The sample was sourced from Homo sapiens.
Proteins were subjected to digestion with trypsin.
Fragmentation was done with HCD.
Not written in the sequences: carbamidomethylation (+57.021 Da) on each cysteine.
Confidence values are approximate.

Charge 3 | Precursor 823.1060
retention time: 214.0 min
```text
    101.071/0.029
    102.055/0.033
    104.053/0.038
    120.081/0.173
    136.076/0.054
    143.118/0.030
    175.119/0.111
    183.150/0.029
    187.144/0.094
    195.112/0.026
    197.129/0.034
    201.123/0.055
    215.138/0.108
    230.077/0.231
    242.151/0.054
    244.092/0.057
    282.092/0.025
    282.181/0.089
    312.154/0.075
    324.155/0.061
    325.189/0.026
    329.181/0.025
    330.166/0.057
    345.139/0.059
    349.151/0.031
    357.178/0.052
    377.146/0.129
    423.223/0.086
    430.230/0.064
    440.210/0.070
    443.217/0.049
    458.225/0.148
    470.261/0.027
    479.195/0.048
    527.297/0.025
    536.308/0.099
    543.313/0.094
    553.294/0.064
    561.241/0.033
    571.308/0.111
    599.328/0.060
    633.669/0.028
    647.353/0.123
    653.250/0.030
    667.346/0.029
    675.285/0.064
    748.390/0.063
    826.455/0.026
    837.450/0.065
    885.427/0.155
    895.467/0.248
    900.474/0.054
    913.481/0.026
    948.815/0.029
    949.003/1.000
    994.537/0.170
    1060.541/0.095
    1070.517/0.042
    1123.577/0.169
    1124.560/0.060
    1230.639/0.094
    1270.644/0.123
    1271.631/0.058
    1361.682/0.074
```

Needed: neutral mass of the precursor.
M = (m/z − 1.00728) × 3 = 2466.296 Da.

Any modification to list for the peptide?
None.

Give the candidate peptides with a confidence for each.
LTDAGIPPEVIMGIFSNISSIHR
Reliability: confident

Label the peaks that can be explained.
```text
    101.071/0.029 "unknown"
    102.055/0.033 "immonium E"
    104.053/0.038 "immonium M"
    120.081/0.173 "immonium F"
    136.076/0.054 "unknown"
    143.118/0.030 "unknown"
    175.119/0.111 "y1"
    183.150/0.029 "unknown"
    187.144/0.094 "a2"
    195.112/0.026 "internal PP"
    197.129/0.034 "b2-H2O"
    201.123/0.055 "internal IS"
    215.138/0.108 "b2"
    230.077/0.231 "unknown"
    242.151/0.054 "internal AGI"
    244.092/0.057 "internal DAG"
    282.092/0.025 "unknown"
    282.181/0.089 "unknown"
    312.154/0.075 "b3-H2O"
    324.155/0.061 "internal PPE"
    325.189/0.026 "unknown"
    329.181/0.025 "unknown"
    330.166/0.057 "b3"
    345.139/0.059 "internal TDAG"
    349.151/0.031 "internal FSN"
    357.178/0.052 "internal DAGI"
    377.146/0.129 "unknown"
    423.223/0.086 "internal PPEV"
    430.230/0.064 "a5"
    440.210/0.070 "b5-H2O"
    443.217/0.049 "unknown"
    458.225/0.148 "b5"
    470.261/0.027 "unknown"
    479.195/0.048 "unknown"
    527.297/0.025 "unknown"
    536.308/0.099 "internal PPEVI"
    543.313/0.094 "a6"
    553.294/0.064 "b6-H2O"
    561.241/0.033 "unknown"
    571.308/0.111 "b6"
    599.328/0.060 "y5"
    633.669/0.028 "unknown"
    647.353/0.123 "unknown"
    653.250/0.030 "unknown"
    667.346/0.029 "internal PPEVIM"
    675.285/0.064 "unknown"
    748.390/0.063 "unknown"
    826.455/0.026 "y7"
    837.450/0.065 "unknown"
    885.427/0.155 "unknown"
    895.467/0.248 "y8-H2O"
    900.474/0.054 "y16++"
    913.481/0.026 "y8"
    948.815/0.029 "unknown"
    949.003/1.000 "y17++"
    994.537/0.170 "unknown"
    1060.541/0.095 "y9"
    1070.517/0.042 "unknown"
    1123.577/0.169 "unknown"
    1124.560/0.060 "unknown"
    1230.639/0.094 "y11"
    1270.644/0.123 "unknown"
    1271.631/0.058 "unknown"
    1361.682/0.074 "y12"
```

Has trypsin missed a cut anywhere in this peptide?
The peptide contains none.

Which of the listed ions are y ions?
y1, y5, y7, y8, y9, y11, y12, y16 and y17.

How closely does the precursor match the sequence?
We calculate m/z 823.1053, so the error is +0.8 ppm.

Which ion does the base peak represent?
Assignment for m/z 949.003: y17++, i.e. the last 17 residues (PPEVIMGIFSNISSIHR), charge 2+.